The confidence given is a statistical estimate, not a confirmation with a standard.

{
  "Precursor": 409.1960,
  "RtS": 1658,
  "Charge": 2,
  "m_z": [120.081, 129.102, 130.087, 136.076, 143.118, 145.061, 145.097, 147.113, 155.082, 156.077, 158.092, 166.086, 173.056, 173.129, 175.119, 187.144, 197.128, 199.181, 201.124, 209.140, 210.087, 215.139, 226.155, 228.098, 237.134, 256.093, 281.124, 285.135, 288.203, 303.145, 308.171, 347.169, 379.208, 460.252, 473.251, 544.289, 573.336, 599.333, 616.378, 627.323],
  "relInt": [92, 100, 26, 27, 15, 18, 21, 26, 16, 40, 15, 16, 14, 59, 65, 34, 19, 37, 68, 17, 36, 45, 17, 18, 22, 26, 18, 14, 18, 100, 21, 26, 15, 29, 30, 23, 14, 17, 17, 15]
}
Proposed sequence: DGTAAVHF
Estimated confidence: very high, 99%
Chemical formula: C36H52N10O12 | Calculated monoisotopic mass: 816.3766 Da | Precursor mass error: +1.0 ppm | Matched intensity: 31% | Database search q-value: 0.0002 | Source protein: Carnitine O-palmitoyltransferase 2, mitochondrial (Cpt2, P52825) | Position in protein: 363-370 | Organism: Mus musculus | Peptide ends: one end was not made by the enzyme
Fragment matches: {"166.086": "y(1)", "303.145": "y(2)", "473.251": "y(4)", "544.289": "y(5)", "173.056": "b(2)", "285.135": "y(2)-H2O", "627.323": "y(6)-H2O", "256.093": "b(3)-H2O", "145.061": "a(2)", "308.171": "int(AVH)", "379.208": "int(AAVH)", "120.081": "Imm-F"}

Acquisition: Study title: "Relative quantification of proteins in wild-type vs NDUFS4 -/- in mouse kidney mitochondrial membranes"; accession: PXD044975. The biological material was derived from Mus musculus. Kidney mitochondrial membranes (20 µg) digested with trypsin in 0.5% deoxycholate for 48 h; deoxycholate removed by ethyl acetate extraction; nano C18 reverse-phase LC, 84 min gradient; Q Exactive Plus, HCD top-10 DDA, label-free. The sample: material: kidney mitochondrial membranes; genotype: Ndufs4 knockout (-/-); health: Leigh syndrome model; time: age 4-5 weeks. Protease used: trypsin. Tandem mass spectra were obtained by HCD.